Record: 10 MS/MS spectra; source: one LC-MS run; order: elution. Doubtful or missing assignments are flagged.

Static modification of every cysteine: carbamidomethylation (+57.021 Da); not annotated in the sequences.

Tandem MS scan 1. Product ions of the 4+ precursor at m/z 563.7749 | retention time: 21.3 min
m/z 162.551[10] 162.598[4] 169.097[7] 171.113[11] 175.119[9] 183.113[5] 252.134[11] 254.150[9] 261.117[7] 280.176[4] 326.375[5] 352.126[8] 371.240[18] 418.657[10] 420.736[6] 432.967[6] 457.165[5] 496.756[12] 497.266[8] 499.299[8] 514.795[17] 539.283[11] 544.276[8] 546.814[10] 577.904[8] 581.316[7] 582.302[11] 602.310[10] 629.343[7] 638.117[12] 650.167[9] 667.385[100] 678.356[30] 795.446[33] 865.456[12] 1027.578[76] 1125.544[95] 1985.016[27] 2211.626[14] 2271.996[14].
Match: AVT[Phospho]PASSAKTS[Phospho]PAKQPAQPVR (confidence 55%); or AVT[Phospho]PAS[Phospho]SAKTSPAKQPAQPVR (confidence 10%); or AVT[Phospho]PASS[Phospho]AKTSPAKQPAQPVR (confidence 10%); or AVT[Phospho]PASSAKT[Phospho]SPAKQPAQPVR (confidence 5%)
The site of the modification is ambiguous.
Fragment annotation (first sequence): 175.119 = y1, 371.240 = y3, 499.299 = y4, 667.385 = y6, 795.446 = y7, 171.113 = b2, 352.126 = b3, 254.150 = b3-H3PO4, 539.283 = p-H3PO4++++

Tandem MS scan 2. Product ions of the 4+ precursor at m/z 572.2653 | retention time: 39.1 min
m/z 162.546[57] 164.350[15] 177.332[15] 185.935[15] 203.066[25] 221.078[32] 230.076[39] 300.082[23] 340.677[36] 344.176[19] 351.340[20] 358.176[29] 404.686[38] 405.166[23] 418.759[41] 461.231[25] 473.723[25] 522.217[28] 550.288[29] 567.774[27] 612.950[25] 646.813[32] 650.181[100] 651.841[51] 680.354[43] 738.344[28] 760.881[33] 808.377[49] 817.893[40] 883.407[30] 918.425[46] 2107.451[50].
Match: KQHGGNADLENKVENMSVNDS (confidence 90%)
Chemical formula: C91H148N30O37S | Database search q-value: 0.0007 | Protein match: Serine--tRNA ligase, cytoplasmic (LOC113041539, A0A6P6J6J2) | Location: 495-515 | Order not shown by the fragments: K1-G4, G5-D8, E10-K12, V13-E14, S17-N19, D20-S21
Fragment annotation: 221.078 = y2, 918.425 = y17++, 808.377 = b8, 404.686 = b8++, 461.231 = b9++, 646.813 = b12++, 760.881 = b14++, 817.893 = b15++, 883.407 = b16++, 203.066 = y2-H2O, 567.774 = p-H2O++++

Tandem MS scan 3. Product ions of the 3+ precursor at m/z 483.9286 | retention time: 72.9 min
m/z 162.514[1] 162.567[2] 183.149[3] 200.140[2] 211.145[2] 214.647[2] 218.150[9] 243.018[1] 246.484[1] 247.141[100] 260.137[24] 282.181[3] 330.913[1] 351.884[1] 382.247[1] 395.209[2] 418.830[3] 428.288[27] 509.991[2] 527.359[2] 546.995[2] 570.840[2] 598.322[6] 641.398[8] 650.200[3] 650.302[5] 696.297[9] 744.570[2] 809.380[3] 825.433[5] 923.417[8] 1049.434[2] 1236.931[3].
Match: KAS[Phospho]ISELNVPIAK (confidence 65%); or KASIS[Phospho]ELNVPIAK (confidence 35%)
The site of the modification is ambiguous.
Protein match: APC membrane recruitment protein 2-like (LOC113054475, A0A6P6KU62) | Location: 606-618
Fragment annotation (first sequence): 218.150 = y2, 428.288 = y4, 214.647 = y4++, 527.359 = y5, 641.398 = y6, 200.140 = b2, 696.297 = b6, 809.380 = b7, 923.417 = b8, 382.247 = b4-H3PO4, 598.322 = b6-H3PO4, 282.181 = int PIA

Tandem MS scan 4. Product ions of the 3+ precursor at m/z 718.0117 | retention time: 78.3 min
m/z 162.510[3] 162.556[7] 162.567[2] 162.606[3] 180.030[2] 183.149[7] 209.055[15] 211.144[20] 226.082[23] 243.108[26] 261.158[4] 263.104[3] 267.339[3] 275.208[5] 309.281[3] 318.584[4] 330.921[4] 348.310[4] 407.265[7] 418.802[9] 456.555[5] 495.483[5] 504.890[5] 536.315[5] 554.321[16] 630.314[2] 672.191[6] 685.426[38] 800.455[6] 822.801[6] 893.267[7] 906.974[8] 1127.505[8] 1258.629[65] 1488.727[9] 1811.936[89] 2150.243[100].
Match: NQPLITEPS[Phospho]YEDPALEKK (confidence 90%)
Chemical formula: C92H147N22O35P | Protein match: Drebrin (LOC113070115, A0A6P6MQY8) | Location: 255-272 | Order not shown by the fragments: N1-Q2, P3-E11, P13-E16
Fragment annotation: 275.208 = y2, 685.426 = y6, 800.455 = y7, 243.108 = b2, 1258.629 = y11-H3PO4, 1488.727 = y13-H3PO4, 1811.936 = y16-H3PO4, 226.082 = b2-NH3, 183.149 = int PL-CO, 211.144 = int PL, 554.321 = int PLITE, 672.191 = int PS[Phospho]YED

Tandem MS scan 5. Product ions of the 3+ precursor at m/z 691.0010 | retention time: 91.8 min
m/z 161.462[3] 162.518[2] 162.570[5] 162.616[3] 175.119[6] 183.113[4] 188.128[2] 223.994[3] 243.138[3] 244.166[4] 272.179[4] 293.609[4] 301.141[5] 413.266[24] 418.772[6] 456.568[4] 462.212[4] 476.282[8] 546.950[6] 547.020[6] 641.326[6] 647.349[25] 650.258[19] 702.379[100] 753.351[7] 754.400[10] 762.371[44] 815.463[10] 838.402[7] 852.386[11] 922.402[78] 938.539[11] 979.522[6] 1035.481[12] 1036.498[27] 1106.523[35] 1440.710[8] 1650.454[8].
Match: VKS[Phospho]TDQLLALCDGNTLSR (confidence 65%); or VKST[Phospho]DQLLALCDGNTLSR (confidence 30%)
The site of the modification is ambiguous.
Protein match: Protein shisa-7-like (LOC113059925, A0A6P6LII1) | Location: 472-489
Fragment annotation (first sequence): 175.119 = y1, 476.282 = y4, 647.349 = y6, 762.371 = y7, 922.402 = y8, 1035.481 = y9, 1106.523 = y10, 852.386 = b7, 1036.498 = b9, 641.326 = b6-H3PO4, 754.400 = b7-H3PO4, 938.539 = b9-H3PO4

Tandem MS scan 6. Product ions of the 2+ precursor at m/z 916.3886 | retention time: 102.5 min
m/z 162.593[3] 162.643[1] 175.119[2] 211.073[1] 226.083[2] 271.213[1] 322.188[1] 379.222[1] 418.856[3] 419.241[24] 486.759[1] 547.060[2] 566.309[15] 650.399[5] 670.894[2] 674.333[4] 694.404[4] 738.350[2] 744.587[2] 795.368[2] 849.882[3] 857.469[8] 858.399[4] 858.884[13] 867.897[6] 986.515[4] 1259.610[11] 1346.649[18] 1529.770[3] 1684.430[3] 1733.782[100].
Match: GSNESGS[Phospho]FEYKFPFR (confidence 80%); or GSNES[Phospho]GSFEYKFPFR (confidence 20%)
The site of the modification is ambiguous.
Fragment annotation (first sequence): 175.119 = y1, 322.188 = y2, 419.241 = y3, 566.309 = y4, 694.404 = y5, 857.469 = y6, 986.515 = y7, 1346.649 = y11-H3PO4, 738.350 = y12-H3PO4++, 795.368 = y13-H3PO4++

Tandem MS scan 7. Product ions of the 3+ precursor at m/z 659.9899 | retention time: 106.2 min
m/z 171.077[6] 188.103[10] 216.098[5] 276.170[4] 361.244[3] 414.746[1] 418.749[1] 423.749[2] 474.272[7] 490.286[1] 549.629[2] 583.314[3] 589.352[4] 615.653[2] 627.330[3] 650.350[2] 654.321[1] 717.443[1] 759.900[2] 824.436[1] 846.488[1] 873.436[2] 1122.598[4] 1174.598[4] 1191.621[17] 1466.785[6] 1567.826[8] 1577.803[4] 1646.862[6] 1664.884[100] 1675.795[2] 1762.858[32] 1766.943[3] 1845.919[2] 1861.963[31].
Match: NTPTFKS[Phospho]FEEKVETIK (confidence 75%); or NTPT[Phospho]FKSFEEKVETLK (confidence 15%); or NTPT[Phospho]FKSFEEKVETIK (confidence 10%)
Fragment annotation (first sequence): 361.244 = y3, 490.286 = y4, 589.352 = y5, 717.443 = y6, 846.488 = y7, 423.749 = y7++, 1122.598 = y9, 1762.858 = y14, 216.098 = b2, 414.746 = y7-H2O++, 1191.621 = y10-H3PO4, 1466.785 = y12-H3PO4, 1567.826 = y13-H3PO4, 1664.884 = y14-H3PO4, 1845.919 = y15-H2O, 188.103 = a2, 627.330 = p-H3PO4+++, 654.321 = p-NH3+++, 276.170 = int FK, 474.272 = int PTFK

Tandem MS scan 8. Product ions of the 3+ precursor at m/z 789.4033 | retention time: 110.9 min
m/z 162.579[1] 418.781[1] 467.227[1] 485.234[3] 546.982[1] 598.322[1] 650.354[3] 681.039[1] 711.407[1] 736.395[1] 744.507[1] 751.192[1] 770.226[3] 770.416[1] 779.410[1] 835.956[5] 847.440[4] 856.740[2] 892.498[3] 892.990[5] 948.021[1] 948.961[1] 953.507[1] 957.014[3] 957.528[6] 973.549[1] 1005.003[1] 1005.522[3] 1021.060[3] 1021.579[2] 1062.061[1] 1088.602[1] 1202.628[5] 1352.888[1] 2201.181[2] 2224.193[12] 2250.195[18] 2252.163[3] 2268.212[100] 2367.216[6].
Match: S[Phospho]TGKEILQNLNDESDRLLIK (confidence 75%); or ST[Phospho]GKEILQNLNDESDRLLIK (confidence 25%)
The site of the modification is ambiguous.
Fragment annotation (first sequence): 973.549 = y8, 1088.602 = y9, 1202.628 = y10, 779.410 = y13++, 835.956 = y14++, 892.498 = y15++, 957.014 = y16++, 1021.060 = y17++, 681.039 = y17+++, 770.416 = y13-H2O++, 948.021 = y16-H2O++, 485.234 = b5-H3PO4, 598.322 = b6-H3PO4, 711.407 = b7-H3PO4, 953.507 = b9-H3PO4, 1005.003 = b18-H3PO4++

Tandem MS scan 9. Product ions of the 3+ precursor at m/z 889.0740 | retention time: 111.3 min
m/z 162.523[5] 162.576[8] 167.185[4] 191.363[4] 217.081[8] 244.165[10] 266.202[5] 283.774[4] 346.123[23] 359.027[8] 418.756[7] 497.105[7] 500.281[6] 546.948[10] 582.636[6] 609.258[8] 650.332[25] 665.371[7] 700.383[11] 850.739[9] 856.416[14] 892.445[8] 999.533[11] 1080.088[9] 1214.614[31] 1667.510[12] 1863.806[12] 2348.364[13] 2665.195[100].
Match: SEELKLGLETNPFTDSKS[Phospho]PTS[Phospho]PK (confidence 50%); or SEELKLGLETNPFTDS[Phospho]KSPTS[Phospho]PK (confidence 15%); or SEELKLGLETNPFT[Phospho]DSKSPTS[Phospho]PK (confidence 5%); or SEELKLGLETNPFTDSKS[Phospho]PT[Phospho]SPK (confidence 5%)
The site of the modification is ambiguous.
Fragment annotation (first sequence): 244.165 = y2, 609.258 = y5, 217.081 = b2, 346.123 = b3, 700.383 = b6, 999.533 = b9, 1214.614 = b11, 856.416 = p-H3PO4+++, 2665.195 = p

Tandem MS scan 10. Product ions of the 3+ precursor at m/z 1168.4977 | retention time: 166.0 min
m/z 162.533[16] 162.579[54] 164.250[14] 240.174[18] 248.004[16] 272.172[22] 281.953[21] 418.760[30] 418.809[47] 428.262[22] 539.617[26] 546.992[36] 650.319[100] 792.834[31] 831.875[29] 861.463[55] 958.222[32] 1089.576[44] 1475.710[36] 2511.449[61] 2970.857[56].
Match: no reliable match

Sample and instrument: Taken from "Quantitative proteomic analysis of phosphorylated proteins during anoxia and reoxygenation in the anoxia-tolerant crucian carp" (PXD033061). Biological source: Carassius carassius. Brain tissue lysed, acetone-precipitated, reduced, alkylated and trypsin-digested; phosphopeptides enriched on TiO2; nano-LC C18 50 cm, 180 min gradient; Q Exactive data-dependent top-10 HCD, label-free quantitation. Sample conditions: material: brain; extract: phosphopeptides (TiO2 enrichment). Protease for the digest: trypsin. Spectra were acquired on Q Exactive.